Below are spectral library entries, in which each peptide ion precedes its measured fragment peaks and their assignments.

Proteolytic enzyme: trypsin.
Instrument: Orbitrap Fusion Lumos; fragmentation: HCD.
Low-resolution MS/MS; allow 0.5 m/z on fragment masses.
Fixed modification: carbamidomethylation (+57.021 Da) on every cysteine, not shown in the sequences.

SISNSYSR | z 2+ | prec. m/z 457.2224
811.4 = 2
724.4 = 2
715.4 = 2
714.4 = 45 "y6 iso1"
713.4 = 100 "y6"
712.7 = 2
700.4 = 3
699.3 = 5
698.3 = 13
697.3 = 3 "y6-NH3 iso1"
696.4 = 9 "y6-NH3"
695.4 = 4 "y6-H2O"
681.2 = 2
680.3 = 4
679.3 = 1
678.3 = 2
627.4 = 4 "y5 iso1"
626.3 = 10 "y5"
609.4 = 3 "y5-NH3"
570.2 = 1
569.2 = 3
558.4 = 1
551.2 = 2
513.3 = 4 "y4 iso1"
512.3 = 10 "y4"
495.3 = 1
494.3 = 1
451.2 = 1
448.5 = 3
440.2 = 4
439.4 = 1
435.2 = 1
434.4 = 1
433.2 = 1
426.2 = 2 "y3 iso1"
425.3 = 5 "y3"
408.3 = 2
407.3 = 2 "y3-H2O"
406.2 = 1
404.5 = 1
348.4 = 1
339.9 = 2
294.1 = 1
289.2 = 2
288.0 = 2
271.2 = 2
270.2 = 1
262.2 = 4 "y2"
248.1 = 1
245.2 = 2
244.2 = 1
215.2 = 4
202.1 = 3
201.1 = 11 "b2"
200.4 = 1
188.2 = 2
187.2 = 16
185.1 = 1
175.1 = 3 "y1"
174.1 = 6
173.1 = 67 "a2"
157.0 = 1
Confidence: firm